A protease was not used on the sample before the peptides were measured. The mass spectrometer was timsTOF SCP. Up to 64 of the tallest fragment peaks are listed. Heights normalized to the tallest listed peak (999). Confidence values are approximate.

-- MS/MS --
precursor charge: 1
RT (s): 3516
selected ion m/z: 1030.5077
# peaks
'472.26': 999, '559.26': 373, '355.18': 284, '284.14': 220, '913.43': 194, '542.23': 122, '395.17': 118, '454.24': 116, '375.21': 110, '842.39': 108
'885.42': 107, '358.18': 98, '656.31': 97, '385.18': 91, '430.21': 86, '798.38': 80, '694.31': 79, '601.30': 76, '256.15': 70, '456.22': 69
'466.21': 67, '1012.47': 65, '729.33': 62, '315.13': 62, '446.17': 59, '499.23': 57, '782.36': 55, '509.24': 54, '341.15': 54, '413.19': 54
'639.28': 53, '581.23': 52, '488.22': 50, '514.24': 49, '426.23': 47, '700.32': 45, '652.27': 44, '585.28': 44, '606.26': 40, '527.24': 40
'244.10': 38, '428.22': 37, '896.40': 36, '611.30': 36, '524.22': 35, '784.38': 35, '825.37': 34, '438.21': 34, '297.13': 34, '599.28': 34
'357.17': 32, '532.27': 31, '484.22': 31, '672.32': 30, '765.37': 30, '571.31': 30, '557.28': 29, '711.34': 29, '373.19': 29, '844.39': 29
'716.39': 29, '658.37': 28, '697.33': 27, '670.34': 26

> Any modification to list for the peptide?
Nope.

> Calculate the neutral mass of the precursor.
The calculation (m/z − 1.00728) × 1 returns 1029.500 Da.

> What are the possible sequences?
AMLNEPWAV
Confidence: confident, 99%
Competing matches: -

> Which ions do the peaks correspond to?
244.10 [internal-NE], 256.15 [internal-PW-CO], 284.14 [internal-PW], 341.15 [internal-NEP], 355.18 [internal-PWA], 357.17 [internal-LNE], 375.21 [y(3)], 413.19 [b(4)-NH3], 430.21 [b(4)], 454.24 [internal-LNEP], 472.26 [y(4)], 484.22 [internal-EPWA], 488.22 [internal-MLNE], 542.23 [b(5)-NH3], 559.26 [b(5)], 601.30 [y(5)], 639.28 [b(6)-NH3], 656.31 [b(6)], 697.33 [y(6)-H2O], 825.37 [b(7)-NH3], 842.39 [b(7)], 885.42 [a(8)], 896.40 [b(8)-NH3], 913.43 [b(8)]

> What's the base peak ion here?
m/z 472.26, ion y(4), the last 4 residues (PWAV), charge 1+.

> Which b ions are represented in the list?
b4, b5, b6, b7 and b8.

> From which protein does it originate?
E3 ubiquitin-protein ligase RNF31 (RNF31, Q96EP0), residues 310 to 318.